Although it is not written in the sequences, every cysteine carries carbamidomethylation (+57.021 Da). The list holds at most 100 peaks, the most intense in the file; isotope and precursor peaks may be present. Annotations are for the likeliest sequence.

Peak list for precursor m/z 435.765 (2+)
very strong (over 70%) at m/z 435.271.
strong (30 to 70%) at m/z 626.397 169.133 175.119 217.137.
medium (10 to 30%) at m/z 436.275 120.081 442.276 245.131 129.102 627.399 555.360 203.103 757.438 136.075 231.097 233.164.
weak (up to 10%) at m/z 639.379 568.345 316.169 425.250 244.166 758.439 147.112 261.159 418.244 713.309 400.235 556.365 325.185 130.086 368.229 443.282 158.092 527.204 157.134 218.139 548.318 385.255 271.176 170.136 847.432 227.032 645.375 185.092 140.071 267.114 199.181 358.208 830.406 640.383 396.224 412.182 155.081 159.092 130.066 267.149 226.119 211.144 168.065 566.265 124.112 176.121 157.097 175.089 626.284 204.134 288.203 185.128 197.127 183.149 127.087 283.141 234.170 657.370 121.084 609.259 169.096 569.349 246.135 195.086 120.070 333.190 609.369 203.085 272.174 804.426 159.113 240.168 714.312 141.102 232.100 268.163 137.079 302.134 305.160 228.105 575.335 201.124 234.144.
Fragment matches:
* 175.119 = y1
* 288.203 = y2
* 385.255 = y3
* 442.276 = y4
* 555.360 = y5
* 626.397 = y6
* 757.438 = y7
* 245.131 = b2
* 316.169 = b3
* 158.092 = y1-17
* 271.176 = y2-17
* 368.229 = y3-17
* 425.250 = y4-17
* 609.369 = y6-17
* 217.137 = a2
* 127.087 = int(GP-28)
* 155.081 = int(GP)
* 157.134 = int(AL-28)
* 175.089 = int(MA-28)
* 183.149 = int(PI-28)
* 185.128 = int(AL)
* 203.085 = int(MA)
* 211.144 = int(PI)
* 268.163 = int(LGP)
* 176.121 = y1+i
* 218.139 = a2+i
* 246.135 = b2+i
* 443.282 = y4+i
* 556.365 = y5+i
* 627.399 = y6+i
* 758.439 = y7+i
Proposed peptide: LMALGPIR
ID confidence: near certain
Other possibilities: none
Modifications: none
Chemical formula: C39H71N11O9S
Calculated mass: 869.5157 Da
Intensity explained: 41%
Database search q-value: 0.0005
From protein: Microtubule-actin cross-linking factor 1, isoforms 6/7 (MACF1, O94854)
Protein positions: 1821-1828
Taxon: Homo sapiens
Neutral mass: 869.515 Da
Stretches of unproven order: none

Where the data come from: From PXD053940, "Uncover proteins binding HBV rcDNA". Origin (species): Homo sapiens. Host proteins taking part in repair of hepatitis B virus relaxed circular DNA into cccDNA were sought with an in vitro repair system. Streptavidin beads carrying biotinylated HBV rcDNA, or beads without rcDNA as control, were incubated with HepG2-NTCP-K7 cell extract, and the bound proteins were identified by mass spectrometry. The sample: strain: HepG2-NTCP-K7; material: cell extract; time: 5 min; extract: streptavidin bead pull-down, urea elution. Protease used: trypsin. MS/MS on Orbitrap Exploris 480, fragmentation by HCD.